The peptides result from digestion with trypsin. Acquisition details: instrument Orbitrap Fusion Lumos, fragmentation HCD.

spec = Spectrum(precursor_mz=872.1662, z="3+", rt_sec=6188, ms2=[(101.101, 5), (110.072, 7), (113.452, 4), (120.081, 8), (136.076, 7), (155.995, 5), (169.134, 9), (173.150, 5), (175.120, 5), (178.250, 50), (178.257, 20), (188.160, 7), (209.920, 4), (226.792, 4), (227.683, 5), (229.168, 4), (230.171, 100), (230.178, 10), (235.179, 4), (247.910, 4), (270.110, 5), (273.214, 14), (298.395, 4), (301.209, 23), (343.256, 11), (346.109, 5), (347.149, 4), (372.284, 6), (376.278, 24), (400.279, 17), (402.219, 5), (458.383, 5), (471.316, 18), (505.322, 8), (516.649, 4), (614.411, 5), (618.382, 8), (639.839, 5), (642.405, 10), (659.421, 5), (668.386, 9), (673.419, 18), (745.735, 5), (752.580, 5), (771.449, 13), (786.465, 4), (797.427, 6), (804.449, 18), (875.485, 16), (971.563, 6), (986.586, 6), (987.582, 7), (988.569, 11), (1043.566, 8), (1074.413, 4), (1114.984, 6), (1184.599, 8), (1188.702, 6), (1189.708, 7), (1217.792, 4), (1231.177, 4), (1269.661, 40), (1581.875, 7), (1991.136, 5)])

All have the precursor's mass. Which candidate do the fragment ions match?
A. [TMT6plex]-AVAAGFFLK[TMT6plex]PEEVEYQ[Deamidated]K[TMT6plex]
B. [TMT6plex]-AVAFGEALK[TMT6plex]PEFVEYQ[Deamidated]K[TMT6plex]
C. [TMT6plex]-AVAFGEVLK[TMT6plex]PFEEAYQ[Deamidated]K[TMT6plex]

Answer: B ([TMT6plex]-AVAFGEALK[TMT6plex]PEFVEYQ[Deamidated]K[TMT6plex]). Matches among the b and y ions: 7 for A, 15 for B and 8 for C.

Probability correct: 0.99
Identified fragments: 230.171: intact tag, 1269.661: y8+, 376.278: y1+, 301.209: b1+, 673.419: b9++, 471.316: b3+, 804.449: b6+, 400.279: b2+, 875.485: b7+, 273.214: a1+, 988.569: b8+, 668.386: y3+, 120.081: immonium F, 1043.566: y6+, 505.322: y2+, 618.382: b4+, 136.076: immonium Y, 372.284: a2+, 797.427: y4+, 786.465: b11++